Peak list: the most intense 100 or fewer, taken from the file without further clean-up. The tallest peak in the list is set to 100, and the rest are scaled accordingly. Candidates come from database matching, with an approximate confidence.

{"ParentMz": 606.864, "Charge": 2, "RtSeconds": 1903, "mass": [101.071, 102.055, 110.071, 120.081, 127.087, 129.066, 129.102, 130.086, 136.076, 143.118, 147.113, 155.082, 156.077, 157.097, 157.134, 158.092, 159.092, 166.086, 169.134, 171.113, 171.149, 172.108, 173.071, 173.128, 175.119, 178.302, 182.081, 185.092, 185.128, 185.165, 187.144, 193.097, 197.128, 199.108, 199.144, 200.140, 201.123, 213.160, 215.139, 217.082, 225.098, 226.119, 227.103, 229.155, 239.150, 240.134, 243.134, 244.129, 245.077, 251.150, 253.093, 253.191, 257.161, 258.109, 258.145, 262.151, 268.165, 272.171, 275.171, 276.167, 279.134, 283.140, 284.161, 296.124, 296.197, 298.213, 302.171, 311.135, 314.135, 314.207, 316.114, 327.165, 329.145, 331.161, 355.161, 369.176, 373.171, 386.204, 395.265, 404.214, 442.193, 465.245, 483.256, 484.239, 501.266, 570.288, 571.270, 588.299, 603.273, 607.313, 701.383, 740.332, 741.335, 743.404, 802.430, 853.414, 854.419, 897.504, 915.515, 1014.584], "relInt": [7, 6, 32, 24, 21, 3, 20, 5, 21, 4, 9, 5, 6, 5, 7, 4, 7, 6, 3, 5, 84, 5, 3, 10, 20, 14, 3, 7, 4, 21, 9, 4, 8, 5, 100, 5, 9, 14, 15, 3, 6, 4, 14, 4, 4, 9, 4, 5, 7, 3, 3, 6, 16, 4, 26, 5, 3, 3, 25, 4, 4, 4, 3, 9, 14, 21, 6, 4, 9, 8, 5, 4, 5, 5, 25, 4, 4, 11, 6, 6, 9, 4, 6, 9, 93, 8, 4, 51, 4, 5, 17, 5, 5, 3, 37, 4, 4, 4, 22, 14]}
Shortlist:
1. VVVLTISPEQK, 0.99
Elemental formula: C55H97N13O17 | Cleavages seen: 9 of 10 | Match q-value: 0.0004 | Observed mass: 1211.713 Da | Stretches of unproven order: none
Fragment annotation: 101.071 (imm(Q)), 102.055 (imm(E)), 129.102 (y1-H2O+), 130.086 (y1-NH3+), 147.113 (y1+), 157.097 (int. SP-CO), 171.149 (a2+), 173.128 (int. IS-CO), 185.092 (int. SP), 185.165 (int. VL-CO), 187.144 (int. LT-CO), 197.128 (int. LT-H2O), 199.108 (int. PE-CO), 199.144 (b2+), 201.123 (int. IS), 213.160 (int. VL), 215.139 (int. LT), 227.103 (int. PE), 257.161 (y2-H2O+), 258.109 (int. EQ), 258.145 (y2-NH3+), 275.171 (y2+), 284.161 (int. TIS-H2O), 296.124 (int. SPE-H2O), 296.197 (int. VLT-H2O), 298.213 (b3+), 302.171 (int. TIS), 314.135 (int. SPE), 314.207 (int. VLT), 355.161 (int. PEQ), 386.204 (y3-H2O+), 404.214 (y3+), 442.193 (int. SPEQ), 483.256 (y4-H2O+), 484.239 (y4-NH3+), 501.266 (y4+), 570.288 (y5-H2O+), 571.270 (y5-NH3+), 588.299 (y5+), 701.383 (y6+), 802.430 (y7+), 897.504 (y8-H2O+), 915.515 (y8+), 1014.584 (y9+)

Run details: The sample comes from Scylla paramamosain. The proteins were cleaved with trypsin. These are HCD spectra acquired on Orbitrap Fusion Lumos.